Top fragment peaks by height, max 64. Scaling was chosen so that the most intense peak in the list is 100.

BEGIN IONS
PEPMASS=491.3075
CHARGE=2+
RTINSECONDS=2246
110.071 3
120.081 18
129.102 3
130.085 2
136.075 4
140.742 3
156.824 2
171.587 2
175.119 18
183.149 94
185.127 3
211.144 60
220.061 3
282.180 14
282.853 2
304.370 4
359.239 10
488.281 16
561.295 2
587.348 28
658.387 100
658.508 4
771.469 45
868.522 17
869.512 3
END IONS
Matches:
1. LPIAVEALR	confident
Chemical formula: C45H80N12O12 | Calculated monoisotopic mass: 980.6019 Da | Error: -1.4 ppm | Cleavages seen: 7 of 8 | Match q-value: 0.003 | Neutral mass: 980.600 Da | Stretches of unproven order: A7-L8
Ion assignments: 175.12 y1 +R, 359.24 y3 +AL, 488.28 y4 +E, 587.35 y5 +V, 658.39 y6 +A, 771.47 y7 +I, 868.52 y8 +P, 211.14 b2 +LP, 183.15 a2, 185.13 int(IA), 282.18 int(PIA)

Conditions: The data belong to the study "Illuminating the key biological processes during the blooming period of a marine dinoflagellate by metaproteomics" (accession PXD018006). Species of origin: Prorocentrum donghaiense. Conditions of this sample: material: cells (field phytoplankton); setting: coastal sea, dinoflagellate bloom area; extract: tryptic peptides, high-pH reversed-phase fraction. Protease: trypsin. Instrument and fragmentation method: Q Exactive HF, HCD.